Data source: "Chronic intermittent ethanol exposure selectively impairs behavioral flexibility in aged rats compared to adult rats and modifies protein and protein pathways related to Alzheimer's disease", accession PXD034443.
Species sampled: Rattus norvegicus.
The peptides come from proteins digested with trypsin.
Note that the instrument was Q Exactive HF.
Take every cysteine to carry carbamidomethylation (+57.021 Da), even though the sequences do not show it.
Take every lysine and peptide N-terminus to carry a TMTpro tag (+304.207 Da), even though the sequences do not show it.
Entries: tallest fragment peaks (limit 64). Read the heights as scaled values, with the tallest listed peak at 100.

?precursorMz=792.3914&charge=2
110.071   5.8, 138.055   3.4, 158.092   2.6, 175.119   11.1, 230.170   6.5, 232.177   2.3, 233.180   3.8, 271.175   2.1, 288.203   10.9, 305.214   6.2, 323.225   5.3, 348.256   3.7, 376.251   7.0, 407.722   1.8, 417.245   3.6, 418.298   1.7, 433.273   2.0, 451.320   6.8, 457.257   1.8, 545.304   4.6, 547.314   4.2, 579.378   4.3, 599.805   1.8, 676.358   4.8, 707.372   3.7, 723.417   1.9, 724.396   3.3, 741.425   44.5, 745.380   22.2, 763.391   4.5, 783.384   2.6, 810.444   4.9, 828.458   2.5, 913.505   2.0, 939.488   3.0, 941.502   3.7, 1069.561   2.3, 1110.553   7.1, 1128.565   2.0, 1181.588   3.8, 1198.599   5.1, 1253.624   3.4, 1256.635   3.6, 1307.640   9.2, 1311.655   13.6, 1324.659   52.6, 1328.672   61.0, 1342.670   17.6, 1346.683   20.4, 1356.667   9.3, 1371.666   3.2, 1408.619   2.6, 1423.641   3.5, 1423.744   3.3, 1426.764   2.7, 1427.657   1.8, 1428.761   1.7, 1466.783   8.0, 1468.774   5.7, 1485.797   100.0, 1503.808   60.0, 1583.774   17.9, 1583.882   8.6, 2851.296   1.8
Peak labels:
ion	m/z
y1 +R	175.119
y2 +L	288.203
y3 +E	417.245
y4 +Q	545.304
y6 +PV	741.425
b1 +A	376.251
b2 +G	433.273
b3 +N	547.314
b4 +E	676.358
y1-NH3	158.092
y2-NH3	271.175
y6-H2O	723.417
y6-NH3	724.396
y7-H3PO4	810.444
y8-H3PO4	939.488
y10-H3PO4	1110.553
b5-H3PO4	745.380
b7-H3PO4	941.502
b8-H3PO4	1069.561
b9-H3PO4	1198.599
a1	348.256
p-H2O++	783.384
p	1583.774
whole tag	305.214
Match: AGNES(ph)PVQELR - almost certain, 99%
Mods: phosphorylation on S5; Elemental formula: C57[13C]7H108N17[15N]2O25P; Theoretical neutral mass: 1582.7677 Da; Precursor mass error: +0.4 ppm; Bond coverage: 9 of 10; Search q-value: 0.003; Protein's organism: Rattus norvegicus